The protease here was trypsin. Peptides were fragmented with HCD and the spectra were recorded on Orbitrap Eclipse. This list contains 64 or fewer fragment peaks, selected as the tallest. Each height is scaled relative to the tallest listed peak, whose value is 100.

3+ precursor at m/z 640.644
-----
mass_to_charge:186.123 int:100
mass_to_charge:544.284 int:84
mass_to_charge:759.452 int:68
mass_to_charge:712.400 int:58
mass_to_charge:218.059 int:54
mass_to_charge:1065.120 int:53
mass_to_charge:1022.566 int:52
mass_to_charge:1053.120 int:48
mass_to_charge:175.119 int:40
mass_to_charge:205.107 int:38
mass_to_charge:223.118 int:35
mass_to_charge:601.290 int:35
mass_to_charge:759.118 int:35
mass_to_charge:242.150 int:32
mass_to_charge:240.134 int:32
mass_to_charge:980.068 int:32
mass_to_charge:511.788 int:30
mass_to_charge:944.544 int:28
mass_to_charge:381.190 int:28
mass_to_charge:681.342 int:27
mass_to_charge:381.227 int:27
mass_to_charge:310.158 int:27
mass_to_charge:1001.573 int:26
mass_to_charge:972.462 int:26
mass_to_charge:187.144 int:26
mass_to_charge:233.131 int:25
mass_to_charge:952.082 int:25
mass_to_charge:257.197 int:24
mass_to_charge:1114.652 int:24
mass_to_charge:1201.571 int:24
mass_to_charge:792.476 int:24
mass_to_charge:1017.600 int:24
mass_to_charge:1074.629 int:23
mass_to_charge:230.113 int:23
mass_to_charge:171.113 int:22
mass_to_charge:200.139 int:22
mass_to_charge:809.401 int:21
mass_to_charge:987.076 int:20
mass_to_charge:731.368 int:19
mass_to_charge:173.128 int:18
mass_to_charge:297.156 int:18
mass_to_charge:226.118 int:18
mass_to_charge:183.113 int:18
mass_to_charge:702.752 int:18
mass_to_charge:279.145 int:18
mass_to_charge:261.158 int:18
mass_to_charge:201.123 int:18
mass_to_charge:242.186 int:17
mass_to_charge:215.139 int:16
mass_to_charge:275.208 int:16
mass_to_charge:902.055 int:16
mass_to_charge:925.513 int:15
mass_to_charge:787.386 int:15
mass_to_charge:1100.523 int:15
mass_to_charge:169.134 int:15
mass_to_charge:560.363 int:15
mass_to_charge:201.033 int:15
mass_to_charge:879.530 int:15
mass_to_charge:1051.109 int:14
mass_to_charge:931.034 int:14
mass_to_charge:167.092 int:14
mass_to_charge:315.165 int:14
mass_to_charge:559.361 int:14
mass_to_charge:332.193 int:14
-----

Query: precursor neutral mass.
First m/z − 1.00728, then × 3: 1918.910 Da.

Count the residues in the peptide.
Peptide length = 16 residues.

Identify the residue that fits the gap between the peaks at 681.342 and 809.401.
That is a gap of 128.059, so it matches glutamine (Q) (residue mass 128.059).

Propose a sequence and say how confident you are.
GC[Carbamidomethyl]IQFITQYQHPSGQR
Posterior probability: 99%
Close rivals: none found

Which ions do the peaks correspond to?
175.119 (y1+), 218.059 (b2+), 544.284 (y5+), 601.290 (y10++), 681.342 (y6+), 731.368 (y12++), 809.401 (y7+), 972.462 (y8+), 1100.523 (y9+), 1201.571 (y10+)

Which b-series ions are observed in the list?
b2.

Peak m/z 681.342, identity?
That peak, m/z 681.342, is y6+: the last 6 residues (HPSGQR), charge 1+.

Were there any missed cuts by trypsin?
None present.

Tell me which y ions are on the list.
y1, y5, y6, y7, y8, y9, y10 and y12.